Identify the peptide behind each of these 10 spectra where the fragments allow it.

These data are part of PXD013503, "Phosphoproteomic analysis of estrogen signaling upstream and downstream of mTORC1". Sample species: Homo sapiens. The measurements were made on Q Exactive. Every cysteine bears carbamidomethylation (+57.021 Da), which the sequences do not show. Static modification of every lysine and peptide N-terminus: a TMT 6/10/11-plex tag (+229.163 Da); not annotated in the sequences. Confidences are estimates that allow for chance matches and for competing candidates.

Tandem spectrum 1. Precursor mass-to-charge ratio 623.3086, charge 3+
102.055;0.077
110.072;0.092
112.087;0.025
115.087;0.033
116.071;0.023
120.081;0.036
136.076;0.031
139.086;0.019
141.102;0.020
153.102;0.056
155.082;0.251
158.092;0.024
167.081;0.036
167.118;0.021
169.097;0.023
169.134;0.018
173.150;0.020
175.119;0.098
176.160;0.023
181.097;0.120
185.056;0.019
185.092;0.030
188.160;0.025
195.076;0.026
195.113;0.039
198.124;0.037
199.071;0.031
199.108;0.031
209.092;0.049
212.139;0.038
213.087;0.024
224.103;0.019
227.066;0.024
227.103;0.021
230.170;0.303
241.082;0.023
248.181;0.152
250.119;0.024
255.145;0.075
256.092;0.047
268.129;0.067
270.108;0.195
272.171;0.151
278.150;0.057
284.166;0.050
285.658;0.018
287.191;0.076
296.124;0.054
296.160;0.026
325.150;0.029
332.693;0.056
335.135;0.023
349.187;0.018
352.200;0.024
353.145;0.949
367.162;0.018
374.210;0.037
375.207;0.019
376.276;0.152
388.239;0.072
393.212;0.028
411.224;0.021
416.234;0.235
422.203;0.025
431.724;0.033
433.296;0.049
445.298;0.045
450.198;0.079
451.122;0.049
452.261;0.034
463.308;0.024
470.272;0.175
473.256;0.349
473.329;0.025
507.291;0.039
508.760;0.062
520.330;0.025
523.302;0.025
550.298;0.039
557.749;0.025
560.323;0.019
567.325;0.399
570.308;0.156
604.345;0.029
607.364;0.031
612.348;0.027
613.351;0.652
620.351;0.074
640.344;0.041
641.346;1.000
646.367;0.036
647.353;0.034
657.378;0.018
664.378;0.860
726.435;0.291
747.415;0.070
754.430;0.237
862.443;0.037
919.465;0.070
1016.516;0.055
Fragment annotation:
641.346  b5
664.378  y6
613.351  a5
567.325  y5
473.256  b3
230.170  tag ion
726.435  a6
155.082  int. GP
754.430  b6
416.234  b2
270.108  int. PGD
470.272  y4
570.308  b4
272.171  y2
181.097  int. PT-H2O
175.119  y1
102.055  immonium E
287.191  b1
255.145  y2-NH3
388.239  a2
919.465  y9-H3PO4
747.415  y7-H3PO4
508.760  y10-H3PO4++
278.150  int. PPT-H2O
332.693  y6++
1016.516  y10-H3PO4
284.166  y5++
451.122  int. PGDT(ph)
195.113  int. PP
550.298  y5-NH3
374.210  y7-H3PO4++
862.443  y8-H3PO4
646.367  y6-H2O
452.261  y4-H2O
647.353  y6-NH3
431.724  y8-H3PO4++
199.108  int. PT
393.212  int. PPPT
296.160  int. PPT
112.087  immonium R-NH3
557.749  y10++
158.092  y1-NH3
169.097  int. PA
167.118  int. PP-CO
141.102  int. PA-CO
Rank 1: GEGPAIPGDT(ph)PPPTPR - 0.99
Molecular formula: C76[13C]4H128N20[15N]O28P

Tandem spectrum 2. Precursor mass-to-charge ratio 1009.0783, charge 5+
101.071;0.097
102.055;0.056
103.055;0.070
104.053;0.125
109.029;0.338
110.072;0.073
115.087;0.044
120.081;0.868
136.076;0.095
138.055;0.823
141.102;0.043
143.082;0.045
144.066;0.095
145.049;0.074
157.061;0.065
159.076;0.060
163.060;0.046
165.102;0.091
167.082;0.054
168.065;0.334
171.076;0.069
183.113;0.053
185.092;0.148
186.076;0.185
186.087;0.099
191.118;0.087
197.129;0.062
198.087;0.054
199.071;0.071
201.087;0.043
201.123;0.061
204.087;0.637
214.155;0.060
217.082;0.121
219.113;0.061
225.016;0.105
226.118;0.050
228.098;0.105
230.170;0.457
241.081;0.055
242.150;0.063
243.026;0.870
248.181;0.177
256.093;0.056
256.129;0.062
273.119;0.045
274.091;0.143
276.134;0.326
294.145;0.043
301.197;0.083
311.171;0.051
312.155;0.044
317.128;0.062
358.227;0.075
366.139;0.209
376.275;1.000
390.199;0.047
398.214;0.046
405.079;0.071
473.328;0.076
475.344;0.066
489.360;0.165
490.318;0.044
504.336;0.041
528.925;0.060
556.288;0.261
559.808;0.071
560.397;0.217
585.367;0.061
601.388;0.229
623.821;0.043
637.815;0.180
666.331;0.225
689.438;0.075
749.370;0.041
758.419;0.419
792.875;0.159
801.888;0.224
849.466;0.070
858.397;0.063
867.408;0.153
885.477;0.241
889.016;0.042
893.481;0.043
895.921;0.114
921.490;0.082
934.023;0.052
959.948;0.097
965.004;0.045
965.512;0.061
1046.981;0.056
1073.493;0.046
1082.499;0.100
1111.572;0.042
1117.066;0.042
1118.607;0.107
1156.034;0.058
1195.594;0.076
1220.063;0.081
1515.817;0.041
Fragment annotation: nothing assigned
Rank 1: not identified

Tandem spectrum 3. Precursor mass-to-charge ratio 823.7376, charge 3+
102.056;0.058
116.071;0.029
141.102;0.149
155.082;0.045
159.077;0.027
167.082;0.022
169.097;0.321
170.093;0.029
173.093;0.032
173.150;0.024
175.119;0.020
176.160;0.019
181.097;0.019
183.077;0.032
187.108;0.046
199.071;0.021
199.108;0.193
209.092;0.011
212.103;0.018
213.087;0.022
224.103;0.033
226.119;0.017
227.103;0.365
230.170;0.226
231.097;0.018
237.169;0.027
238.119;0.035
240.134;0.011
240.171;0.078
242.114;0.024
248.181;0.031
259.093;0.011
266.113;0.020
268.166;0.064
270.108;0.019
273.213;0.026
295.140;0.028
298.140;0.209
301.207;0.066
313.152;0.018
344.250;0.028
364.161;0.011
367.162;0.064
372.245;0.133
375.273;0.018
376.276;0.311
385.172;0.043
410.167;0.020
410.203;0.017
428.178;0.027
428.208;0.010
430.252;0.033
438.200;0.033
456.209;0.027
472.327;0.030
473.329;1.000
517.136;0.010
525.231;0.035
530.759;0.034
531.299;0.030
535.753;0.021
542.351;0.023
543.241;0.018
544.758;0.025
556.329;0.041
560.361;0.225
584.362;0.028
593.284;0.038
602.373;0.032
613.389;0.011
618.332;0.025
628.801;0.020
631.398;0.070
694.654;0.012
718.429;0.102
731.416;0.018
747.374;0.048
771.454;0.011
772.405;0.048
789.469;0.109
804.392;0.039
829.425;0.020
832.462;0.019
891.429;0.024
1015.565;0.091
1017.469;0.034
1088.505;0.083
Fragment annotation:
473.329  y2
227.103  int. PE
169.097  int. AP
376.276  y1
230.170  tag ion
560.361  y3
298.140  int. PEA
199.108  int. PE-CO
141.102  int. AP-CO
789.469  y6
718.429  y5
1015.565  y8
1088.505  b10-H3PO4
631.398  y4
301.207  b1
268.166  int. PAV
102.056  immonium E
747.374  b5
385.172  int. PEAS
804.392  b6
1017.469  b9-H3PO4
430.252  b2
531.299  b3
159.077  int. AS
456.209  int. PEASA
237.169  y2++
273.213  a1
618.332  b4
891.429  b7
542.351  y3-H2O
213.087  int. ET-H2O
543.241  int. PEASAS
231.097  int. ET
240.134  int. APA
613.389  y4-H2O
209.092  int. PE-H2O
771.454  y6-H2O
Rank 1: AETSEGSGS(ph)APAVPEASASPK as its M+1 isotope - 0.90; AETSEGS(ph)GSAPAVPEASASPK as its M+1 isotope - 0.05
Molecular formula: C95[13C]8H169N24[15N]2O41P

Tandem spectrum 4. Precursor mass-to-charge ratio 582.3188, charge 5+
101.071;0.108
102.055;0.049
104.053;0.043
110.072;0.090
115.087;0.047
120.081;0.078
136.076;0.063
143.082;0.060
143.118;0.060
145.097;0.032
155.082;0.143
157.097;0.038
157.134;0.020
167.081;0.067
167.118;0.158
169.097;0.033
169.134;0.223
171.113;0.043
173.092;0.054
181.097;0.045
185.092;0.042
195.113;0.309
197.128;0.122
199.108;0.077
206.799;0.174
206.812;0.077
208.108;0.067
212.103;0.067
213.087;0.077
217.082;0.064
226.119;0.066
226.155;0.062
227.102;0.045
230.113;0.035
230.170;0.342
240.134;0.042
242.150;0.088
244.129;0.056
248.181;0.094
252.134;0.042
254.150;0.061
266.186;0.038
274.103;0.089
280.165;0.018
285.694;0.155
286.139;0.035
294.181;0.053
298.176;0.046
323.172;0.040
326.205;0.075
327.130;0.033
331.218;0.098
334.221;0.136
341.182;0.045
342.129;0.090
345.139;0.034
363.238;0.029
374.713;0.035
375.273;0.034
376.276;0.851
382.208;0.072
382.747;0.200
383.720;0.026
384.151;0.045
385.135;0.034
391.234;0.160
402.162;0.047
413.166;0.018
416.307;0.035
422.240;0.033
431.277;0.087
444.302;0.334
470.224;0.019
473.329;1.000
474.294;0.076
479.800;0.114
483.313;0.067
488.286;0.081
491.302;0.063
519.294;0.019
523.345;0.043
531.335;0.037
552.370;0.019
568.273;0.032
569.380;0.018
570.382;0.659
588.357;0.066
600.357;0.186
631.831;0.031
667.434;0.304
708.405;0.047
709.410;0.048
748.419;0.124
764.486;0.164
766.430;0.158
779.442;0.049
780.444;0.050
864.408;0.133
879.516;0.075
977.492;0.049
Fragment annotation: nothing assigned
Rank 1: unknown

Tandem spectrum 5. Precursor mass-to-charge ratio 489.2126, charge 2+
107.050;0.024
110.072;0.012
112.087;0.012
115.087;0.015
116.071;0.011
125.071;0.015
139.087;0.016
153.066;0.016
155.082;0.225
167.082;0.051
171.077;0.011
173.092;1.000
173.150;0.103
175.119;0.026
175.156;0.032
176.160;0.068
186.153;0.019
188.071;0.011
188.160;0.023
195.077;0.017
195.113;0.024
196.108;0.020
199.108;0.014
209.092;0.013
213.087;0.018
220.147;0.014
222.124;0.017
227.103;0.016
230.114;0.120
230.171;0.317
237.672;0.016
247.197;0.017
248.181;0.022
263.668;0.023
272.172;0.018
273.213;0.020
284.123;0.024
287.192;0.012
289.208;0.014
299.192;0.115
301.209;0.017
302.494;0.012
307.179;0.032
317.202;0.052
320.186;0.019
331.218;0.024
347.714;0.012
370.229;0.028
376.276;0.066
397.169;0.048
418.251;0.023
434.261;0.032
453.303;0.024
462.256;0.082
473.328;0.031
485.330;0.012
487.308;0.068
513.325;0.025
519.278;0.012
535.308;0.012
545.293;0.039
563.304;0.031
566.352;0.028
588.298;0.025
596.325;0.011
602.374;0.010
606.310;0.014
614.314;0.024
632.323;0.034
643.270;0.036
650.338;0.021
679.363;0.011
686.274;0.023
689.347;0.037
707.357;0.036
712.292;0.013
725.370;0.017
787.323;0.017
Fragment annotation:
173.092  y2
230.171  tag ion
155.082  y2-H2O
230.114  y3
462.256  b2-H3PO4
397.169  b1
707.357  b5-H3PO4
643.270  b3-H2O
563.304  b3-H3PO4
650.338  b4-H3PO4
787.323  b5-H2O
Rank 1: S(ph)YTSGPG - 0.65; SYT(ph)SGPG - 0.20; SYTS(ph)GPG - 0.15

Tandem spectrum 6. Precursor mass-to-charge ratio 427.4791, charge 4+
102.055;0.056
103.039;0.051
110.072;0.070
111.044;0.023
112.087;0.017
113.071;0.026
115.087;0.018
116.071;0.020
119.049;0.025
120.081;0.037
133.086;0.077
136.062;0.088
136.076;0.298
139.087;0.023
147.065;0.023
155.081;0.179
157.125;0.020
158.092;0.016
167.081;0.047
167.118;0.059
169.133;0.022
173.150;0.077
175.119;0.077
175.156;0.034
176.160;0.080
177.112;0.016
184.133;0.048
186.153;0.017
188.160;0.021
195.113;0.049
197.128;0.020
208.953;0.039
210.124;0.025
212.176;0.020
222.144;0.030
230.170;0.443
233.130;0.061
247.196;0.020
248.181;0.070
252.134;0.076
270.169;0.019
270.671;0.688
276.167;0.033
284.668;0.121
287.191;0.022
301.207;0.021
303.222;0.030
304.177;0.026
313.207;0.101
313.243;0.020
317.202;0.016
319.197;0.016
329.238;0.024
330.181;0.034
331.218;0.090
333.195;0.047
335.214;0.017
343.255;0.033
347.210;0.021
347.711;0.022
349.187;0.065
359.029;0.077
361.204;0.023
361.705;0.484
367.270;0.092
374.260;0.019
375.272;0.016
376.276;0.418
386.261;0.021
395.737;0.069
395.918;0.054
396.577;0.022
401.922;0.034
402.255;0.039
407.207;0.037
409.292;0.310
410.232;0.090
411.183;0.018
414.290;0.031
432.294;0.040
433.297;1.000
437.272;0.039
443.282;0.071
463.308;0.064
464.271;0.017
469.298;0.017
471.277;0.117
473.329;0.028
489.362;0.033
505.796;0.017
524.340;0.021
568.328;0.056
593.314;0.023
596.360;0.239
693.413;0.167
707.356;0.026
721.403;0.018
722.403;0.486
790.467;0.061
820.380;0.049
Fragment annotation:
433.297  y2
722.403  b6-H3PO4
230.170  tag ion
376.276  y1
136.076  immonium Y
596.360  y3
693.413  y4
471.277  b3-H3PO4
331.218  b1
252.134  int. PPG
395.737  y5++
349.187  int. PPGP
790.467  y5
568.328  b4-H3PO4
820.380  b6
402.255  b2
303.222  a1
347.210  y4++
374.260  a2
Rank 1: TAS(ph)PPGPPPYGK - 0.99
Molecular formula: C70[13C]8H122N15[15N]2O23P

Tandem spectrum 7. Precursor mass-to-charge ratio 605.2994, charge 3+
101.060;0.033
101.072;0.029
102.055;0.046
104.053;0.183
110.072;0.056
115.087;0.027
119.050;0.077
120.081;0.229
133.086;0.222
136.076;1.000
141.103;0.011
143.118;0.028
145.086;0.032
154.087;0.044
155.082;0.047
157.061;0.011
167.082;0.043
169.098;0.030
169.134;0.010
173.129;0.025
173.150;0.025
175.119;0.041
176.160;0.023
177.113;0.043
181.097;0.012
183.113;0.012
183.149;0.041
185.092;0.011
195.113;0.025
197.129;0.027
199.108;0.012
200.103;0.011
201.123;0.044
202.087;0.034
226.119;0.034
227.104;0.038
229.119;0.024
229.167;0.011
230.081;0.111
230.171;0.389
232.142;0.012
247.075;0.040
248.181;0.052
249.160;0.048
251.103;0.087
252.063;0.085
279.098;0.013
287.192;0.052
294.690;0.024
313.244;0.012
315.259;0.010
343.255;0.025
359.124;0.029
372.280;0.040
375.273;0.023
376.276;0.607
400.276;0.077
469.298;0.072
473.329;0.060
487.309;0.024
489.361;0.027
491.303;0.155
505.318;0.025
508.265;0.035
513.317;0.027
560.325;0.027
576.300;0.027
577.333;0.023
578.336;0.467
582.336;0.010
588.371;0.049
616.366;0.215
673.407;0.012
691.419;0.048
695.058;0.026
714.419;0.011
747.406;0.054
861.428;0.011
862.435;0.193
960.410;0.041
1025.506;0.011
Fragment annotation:
136.076  immonium Y
376.276  y1
578.336  y3
230.171  tag ion
120.081  immonium F
616.366  b4-H3PO4
862.435  b6-H3PO4
104.053  immonium M
491.303  y2
251.103  int. DY-CO
400.276  b2
469.298  b3-H3PO4
747.406  b5-H3PO4
287.192  b1
691.419  y4
201.123  int. LS
960.410  b6
372.280  a2
247.075  int. MD
560.325  y3-H2O
173.129  int. LS-CO
279.098  int. DY
673.407  y4-H2O
183.113  int. LS-H2O
1025.506  b7-H3PO4
Rank 1: GIS(ph)FMDYLSDK - 0.99
Molecular formula: C73[13C]8H127N14[15N]2O26PS

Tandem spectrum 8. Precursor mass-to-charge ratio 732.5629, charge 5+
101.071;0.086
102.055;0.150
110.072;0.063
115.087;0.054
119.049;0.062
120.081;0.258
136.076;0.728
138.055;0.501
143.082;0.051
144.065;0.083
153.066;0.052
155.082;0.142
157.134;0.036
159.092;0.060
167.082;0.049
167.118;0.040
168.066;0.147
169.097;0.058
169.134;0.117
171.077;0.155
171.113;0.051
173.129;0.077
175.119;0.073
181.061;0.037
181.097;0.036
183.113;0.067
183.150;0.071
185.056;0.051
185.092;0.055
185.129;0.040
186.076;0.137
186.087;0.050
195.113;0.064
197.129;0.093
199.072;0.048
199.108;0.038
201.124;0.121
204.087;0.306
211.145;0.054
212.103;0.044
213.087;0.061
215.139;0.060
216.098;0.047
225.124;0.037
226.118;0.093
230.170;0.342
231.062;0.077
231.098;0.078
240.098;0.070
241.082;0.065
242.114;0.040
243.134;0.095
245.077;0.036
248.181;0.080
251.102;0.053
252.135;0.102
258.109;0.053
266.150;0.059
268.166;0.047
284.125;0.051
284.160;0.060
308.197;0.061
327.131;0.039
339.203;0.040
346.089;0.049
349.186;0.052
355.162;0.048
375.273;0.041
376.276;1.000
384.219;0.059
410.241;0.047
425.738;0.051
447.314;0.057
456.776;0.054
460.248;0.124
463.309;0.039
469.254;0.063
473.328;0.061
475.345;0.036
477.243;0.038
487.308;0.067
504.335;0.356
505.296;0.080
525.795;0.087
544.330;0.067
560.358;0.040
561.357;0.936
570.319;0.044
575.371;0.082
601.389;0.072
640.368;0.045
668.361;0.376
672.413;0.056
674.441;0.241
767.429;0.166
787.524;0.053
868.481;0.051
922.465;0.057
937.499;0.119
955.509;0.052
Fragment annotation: nothing assigned
Rank 1: no confident match

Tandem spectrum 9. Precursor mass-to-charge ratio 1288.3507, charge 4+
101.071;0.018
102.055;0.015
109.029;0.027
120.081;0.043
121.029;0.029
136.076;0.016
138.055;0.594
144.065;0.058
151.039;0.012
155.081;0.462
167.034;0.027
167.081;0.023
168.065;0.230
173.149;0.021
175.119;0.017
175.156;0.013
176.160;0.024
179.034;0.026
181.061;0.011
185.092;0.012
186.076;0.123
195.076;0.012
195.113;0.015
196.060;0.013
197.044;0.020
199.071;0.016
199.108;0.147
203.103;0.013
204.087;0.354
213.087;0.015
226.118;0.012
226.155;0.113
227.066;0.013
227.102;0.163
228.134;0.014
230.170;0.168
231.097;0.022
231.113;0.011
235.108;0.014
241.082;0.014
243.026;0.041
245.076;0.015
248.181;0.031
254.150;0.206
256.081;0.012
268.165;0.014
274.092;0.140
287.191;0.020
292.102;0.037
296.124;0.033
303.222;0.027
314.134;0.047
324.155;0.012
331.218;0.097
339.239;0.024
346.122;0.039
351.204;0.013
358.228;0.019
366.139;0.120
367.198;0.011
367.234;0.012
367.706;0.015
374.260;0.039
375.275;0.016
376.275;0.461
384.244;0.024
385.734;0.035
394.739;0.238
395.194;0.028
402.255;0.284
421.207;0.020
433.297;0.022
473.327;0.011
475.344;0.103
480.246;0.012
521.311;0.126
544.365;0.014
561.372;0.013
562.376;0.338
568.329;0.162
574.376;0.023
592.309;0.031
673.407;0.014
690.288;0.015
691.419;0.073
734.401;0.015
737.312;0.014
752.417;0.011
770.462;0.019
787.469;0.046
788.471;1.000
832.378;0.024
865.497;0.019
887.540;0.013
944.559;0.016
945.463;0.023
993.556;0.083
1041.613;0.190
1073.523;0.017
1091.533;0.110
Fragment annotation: nothing assigned
Rank 1: no peptide assigned

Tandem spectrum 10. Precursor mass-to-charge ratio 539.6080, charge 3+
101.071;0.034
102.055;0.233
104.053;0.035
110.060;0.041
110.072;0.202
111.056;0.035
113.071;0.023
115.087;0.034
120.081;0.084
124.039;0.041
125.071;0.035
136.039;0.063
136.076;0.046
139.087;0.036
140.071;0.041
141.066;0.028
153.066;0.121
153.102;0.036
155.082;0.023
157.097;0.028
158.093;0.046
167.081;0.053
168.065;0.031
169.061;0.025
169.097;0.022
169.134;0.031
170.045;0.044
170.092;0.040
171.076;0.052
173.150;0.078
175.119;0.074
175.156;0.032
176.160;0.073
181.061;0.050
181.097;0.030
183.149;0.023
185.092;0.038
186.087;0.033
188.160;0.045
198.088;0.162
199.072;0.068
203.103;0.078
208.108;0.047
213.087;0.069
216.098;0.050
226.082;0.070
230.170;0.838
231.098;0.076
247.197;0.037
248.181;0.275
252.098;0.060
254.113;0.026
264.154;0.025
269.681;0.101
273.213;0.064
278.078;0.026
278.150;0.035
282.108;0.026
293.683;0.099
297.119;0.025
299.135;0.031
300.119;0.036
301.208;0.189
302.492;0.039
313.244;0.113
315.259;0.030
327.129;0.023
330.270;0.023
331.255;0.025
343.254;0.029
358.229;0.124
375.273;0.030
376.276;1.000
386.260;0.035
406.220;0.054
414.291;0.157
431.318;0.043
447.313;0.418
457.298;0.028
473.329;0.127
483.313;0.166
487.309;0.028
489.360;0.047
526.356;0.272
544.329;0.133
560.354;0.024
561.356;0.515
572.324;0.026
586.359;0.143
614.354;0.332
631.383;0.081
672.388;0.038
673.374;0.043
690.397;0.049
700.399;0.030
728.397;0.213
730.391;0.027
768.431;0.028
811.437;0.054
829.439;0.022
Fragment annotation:
376.276  y1
230.170  tag ion
561.356  y3
447.313  y2
614.354  b4-H3PO4
102.055  immonium E
728.397  b5-H3PO4
301.208  b1
483.313  b3-H3PO4
414.291  b2
544.329  y3-NH3
273.213  a1
690.397  y4
673.374  y4-NH3
672.388  y4-H2O
104.053  immonium M
829.439  b6-H3PO4
Rank 1: ALS(ph)MNTENAK - 0.99
Molecular formula: C59[13C]8H116N15[15N]2O24PS